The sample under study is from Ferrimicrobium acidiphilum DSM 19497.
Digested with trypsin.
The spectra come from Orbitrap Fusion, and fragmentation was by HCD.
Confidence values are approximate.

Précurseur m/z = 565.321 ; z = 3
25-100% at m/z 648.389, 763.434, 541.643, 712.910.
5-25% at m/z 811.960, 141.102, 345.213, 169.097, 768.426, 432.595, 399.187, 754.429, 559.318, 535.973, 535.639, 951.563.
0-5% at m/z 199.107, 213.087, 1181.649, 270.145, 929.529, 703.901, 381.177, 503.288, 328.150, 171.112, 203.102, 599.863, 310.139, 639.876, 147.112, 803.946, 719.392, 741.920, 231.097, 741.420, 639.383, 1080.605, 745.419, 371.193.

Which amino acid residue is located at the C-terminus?
It is lysine (K).

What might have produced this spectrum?
APTQ[+0.9840]PLRPIATTTPTK
Reliability: very high, 99%

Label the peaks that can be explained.
147.112 = y1, 345.213 = y3, 719.392 = y7, 929.529 = y9, 599.863 = y11++, 648.389 = y12++, 712.910 = y13++, 763.434 = y14++, 811.960 = y15++, 541.643 = y15+++, 169.097 = b2, 270.145 = b3, 399.187 = b4, 639.383 = y12-H2O++, 639.876 = y12-NH3++, 703.901 = y13-H2O++, 754.429 = y14-H2O++, 381.177 = b4-H2O, 141.102 = a2, 371.193 = a4, 559.318 = prec-H2O+++, 171.112 = int. PT-CO, 199.107 = int. PT, 203.102 = int. TT, 213.087 = int. TQ[+0.9840]-H2O, 231.097 = int. TQ[+0.9840], 310.139 = int. PTQ[+0.9840]-H2O, 328.150 = int. PTQ[+0.9840]